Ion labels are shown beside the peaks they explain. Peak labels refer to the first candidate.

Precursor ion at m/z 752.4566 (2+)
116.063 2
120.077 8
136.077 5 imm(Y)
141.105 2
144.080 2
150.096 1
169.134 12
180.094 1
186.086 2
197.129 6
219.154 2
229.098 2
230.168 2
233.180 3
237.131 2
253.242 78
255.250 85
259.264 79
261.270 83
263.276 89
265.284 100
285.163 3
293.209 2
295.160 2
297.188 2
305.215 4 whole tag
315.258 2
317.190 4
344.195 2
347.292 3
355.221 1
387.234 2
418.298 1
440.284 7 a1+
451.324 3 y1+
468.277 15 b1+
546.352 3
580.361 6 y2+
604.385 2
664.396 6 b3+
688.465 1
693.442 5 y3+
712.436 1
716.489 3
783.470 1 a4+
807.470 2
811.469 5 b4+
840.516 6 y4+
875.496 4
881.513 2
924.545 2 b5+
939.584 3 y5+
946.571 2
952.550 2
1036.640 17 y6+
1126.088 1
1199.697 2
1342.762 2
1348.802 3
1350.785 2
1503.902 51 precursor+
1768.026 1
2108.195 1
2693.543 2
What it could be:
1) [TMTpro]-YPVFLEK[TMTpro] 90%
Mods: a TMTpro tag on the N-terminus and a TMTpro tag on K7
Elemental formula: C61[13C]14H116N10[15N]4O17
Theoretical neutral mass: 1502.8994 Da
Intensity explained: 18%
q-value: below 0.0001
Order not shown by the fragments: none

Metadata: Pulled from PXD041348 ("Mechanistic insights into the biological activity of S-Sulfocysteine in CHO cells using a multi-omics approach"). Organism of origin: Cricetulus griseus. Sample details: run type: fraction series; strain: CHO-K1 GS; material: cells; extract: tryptic peptides, high pH reversed-phase fraction; fraction: fraction 4. Proteolytic enzyme: trypsin. The mass spectrometer used for acquisition was timsTOF Pro.